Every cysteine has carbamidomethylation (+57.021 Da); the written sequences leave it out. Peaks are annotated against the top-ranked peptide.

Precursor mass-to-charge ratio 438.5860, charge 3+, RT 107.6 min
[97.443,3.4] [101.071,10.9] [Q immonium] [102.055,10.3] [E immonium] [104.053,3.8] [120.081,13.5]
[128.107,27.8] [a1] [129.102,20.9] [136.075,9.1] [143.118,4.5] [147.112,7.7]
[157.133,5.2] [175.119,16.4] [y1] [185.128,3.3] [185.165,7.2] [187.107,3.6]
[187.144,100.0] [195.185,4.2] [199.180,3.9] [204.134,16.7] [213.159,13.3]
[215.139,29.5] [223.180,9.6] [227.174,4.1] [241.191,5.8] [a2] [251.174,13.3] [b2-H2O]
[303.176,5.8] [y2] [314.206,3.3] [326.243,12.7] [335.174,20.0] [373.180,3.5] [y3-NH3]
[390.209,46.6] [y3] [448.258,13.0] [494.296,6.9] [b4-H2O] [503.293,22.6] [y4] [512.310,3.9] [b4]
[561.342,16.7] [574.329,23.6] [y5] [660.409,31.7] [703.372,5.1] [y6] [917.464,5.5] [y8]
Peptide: [Acetyl]-LLKDVEALSQR
How sure: 60%
Other possibilities: LLK[Acetyl]DVEALSQR (25%)
From protein: Myosin-10 (Myh10, Q61879)

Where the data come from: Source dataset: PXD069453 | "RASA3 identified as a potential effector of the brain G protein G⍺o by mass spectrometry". Sampled organism(s): Mus musculus. Sample details: material: whole brain lysate immunoprecipitate; treatment: anti-Gαo IP, GTPγS; dose: 100 µM nucleotide; extract: gel plug in-gel tryptic digest. Proteins were proteolysed with trypsin. Acquisition: HCD on Q Exactive Plus.